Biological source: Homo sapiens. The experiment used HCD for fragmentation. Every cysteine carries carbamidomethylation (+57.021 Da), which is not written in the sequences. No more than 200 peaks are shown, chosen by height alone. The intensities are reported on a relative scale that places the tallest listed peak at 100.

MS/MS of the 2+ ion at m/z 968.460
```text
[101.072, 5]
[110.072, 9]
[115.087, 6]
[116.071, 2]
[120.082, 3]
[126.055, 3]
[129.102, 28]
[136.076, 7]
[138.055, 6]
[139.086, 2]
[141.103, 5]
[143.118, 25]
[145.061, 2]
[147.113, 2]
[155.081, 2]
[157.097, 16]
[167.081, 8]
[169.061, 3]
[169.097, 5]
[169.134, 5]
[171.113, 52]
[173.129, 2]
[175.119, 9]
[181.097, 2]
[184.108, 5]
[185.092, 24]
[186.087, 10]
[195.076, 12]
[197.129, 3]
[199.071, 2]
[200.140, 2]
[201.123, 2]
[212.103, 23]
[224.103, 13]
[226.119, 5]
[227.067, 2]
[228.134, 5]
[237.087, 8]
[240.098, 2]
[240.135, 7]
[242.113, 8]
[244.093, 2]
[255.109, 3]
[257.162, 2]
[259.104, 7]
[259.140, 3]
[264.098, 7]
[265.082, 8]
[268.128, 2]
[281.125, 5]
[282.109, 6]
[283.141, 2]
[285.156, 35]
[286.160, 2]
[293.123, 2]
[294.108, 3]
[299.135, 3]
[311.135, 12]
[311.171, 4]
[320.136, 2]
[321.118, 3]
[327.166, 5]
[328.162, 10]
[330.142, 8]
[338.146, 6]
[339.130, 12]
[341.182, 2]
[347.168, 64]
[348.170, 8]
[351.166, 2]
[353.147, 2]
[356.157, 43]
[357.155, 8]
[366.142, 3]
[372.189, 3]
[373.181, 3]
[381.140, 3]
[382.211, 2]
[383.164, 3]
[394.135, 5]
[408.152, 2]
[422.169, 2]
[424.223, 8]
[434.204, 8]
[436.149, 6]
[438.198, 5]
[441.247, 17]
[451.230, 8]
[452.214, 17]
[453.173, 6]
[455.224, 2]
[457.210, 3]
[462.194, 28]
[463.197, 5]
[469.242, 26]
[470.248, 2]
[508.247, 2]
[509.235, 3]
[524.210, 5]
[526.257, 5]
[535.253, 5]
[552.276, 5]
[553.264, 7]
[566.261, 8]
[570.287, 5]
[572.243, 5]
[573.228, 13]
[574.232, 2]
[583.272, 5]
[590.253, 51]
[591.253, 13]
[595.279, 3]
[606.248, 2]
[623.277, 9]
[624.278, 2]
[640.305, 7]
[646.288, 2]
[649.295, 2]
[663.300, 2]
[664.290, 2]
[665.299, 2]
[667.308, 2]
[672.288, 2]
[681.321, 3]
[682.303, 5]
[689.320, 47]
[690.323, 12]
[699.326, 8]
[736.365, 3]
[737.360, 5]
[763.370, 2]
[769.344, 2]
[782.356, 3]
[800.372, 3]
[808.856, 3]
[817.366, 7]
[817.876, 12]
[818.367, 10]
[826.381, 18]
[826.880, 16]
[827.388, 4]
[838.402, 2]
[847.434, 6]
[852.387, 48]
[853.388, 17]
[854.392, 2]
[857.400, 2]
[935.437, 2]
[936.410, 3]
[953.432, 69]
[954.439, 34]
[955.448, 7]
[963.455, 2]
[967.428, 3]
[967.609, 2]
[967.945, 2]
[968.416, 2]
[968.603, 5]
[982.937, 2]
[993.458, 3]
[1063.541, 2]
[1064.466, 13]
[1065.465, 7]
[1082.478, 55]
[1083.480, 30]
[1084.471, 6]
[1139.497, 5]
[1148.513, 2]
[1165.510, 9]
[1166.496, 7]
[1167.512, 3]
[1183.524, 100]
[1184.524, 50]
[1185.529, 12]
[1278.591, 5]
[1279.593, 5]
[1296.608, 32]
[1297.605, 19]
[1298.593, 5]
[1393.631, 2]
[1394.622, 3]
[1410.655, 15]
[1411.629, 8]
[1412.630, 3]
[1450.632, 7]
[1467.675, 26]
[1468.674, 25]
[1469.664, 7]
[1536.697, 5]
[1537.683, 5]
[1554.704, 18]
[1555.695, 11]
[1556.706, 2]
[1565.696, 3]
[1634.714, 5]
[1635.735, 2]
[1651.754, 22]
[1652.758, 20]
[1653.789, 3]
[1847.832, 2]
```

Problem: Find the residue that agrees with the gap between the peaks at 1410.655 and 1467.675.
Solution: The spacing of 57.020 matches glycine (G), whose residue mass is 57.021.

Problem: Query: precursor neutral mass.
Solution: 1934.905 Da = 2 × (m/z − 1.00728).

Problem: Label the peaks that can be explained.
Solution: 347.168 is y3 +RGD, 462.194 is y4 +D, 590.253 is y5 +Q, 689.320 is y6 +V, 852.387 is y7 +Y, 953.432 is y8 +T, 1082.478 is y9 +E, 1183.524 is y10 +T, 1296.608 is y11 +L, 1410.655 is y12 +N, 1467.675 is y13 +G, 1554.704 is y14 +S, 1651.754 is y15 +P, 826.381 is y15²⁺, 171.113 is b2 +VA, 285.156 is b3 +N, 382.211 is b4 +P, 469.242 is b5 +S, 526.257 is b6 +G, 640.305 is b7 +N, 330.142 is y3-NH3, 572.243 is y5-H2O, 573.228 is y5-NH3, 936.410 is y8-NH3, 1064.466 is y9-H2O, 1165.510 is y10-H2O, 1166.496 is y10-NH3, 1278.591 is y11-H2O, 1393.631 is y12-NH3, 1536.697 is y14-H2O, 1537.683 is y14-NH3, 769.344 is y14-NH3²⁺, 817.876 is y15-NH3²⁺, 268.128 is b3-NH3, 451.230 is b5-H2O, 452.214 is b5-NH3, 508.247 is b6-H2O, 509.235 is b6-NH3, 623.277 is b7-NH3, 736.365 is b8-NH3, 143.118 is a2, 257.162 is a3, 441.247 is a5, 145.061 is int(SG), 157.097 is int(PS-CO), 167.081 is int(PS-H2O), 184.108 is int(NP-CO), 185.092 is int(PS), 186.087 is int(AN), 200.140 is int(NL-CO), 212.103 is int(NP), 224.103 is int(PSG-H2O), 228.134 is int(NL), 242.113 is int(PSG), 244.093 is int(QD), 259.104 is int(SGN), 281.125 is int(NPS-H2O), 283.141 is int(ANP), 299.135 is int(NPS), 356.157 is int(NPSG), 372.189 is int(SGNL), 570.287 is int(PSGNLT), 101.072 is immonium Q, 136.076 is immonium Y, 286.160 is b3 M+1, 348.170 is y3 M+1, 463.197 is y4 M+1, 470.248 is b5 M+1, 574.232 is y5-NH3 M+1, 591.253 is y5 M+1, 624.278 is b7-NH3 M+1, 690.323 is y6 M+1, 826.880 is y15²⁺ M+1, 827.388 is y15²⁺ M+2, 853.388 is y7 M+1, 854.392 is y7 M+2, 954.439 is y8 M+1, 955.448 is y8 M+2, 1065.465 is y9-H2O M+1, 1083.480 is y9 M+1, 1184.524 is y10 M+1, 1185.529 is y10 M+2, 1279.593 is y11-H2O M+1, 1297.605 is y11 M+1, 1468.674 is y13 M+1, 1469.664 is y13 M+2, 1555.695 is y14 M+1, 1556.706 is y14 M+2, 1652.758 is y15 M+1

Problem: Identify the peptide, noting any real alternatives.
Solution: VANPSGNLTETYVQDRGD
P(correct): 0.99

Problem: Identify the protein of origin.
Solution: Filamin-A (FLNA, P21333), residues 1297 to 1314.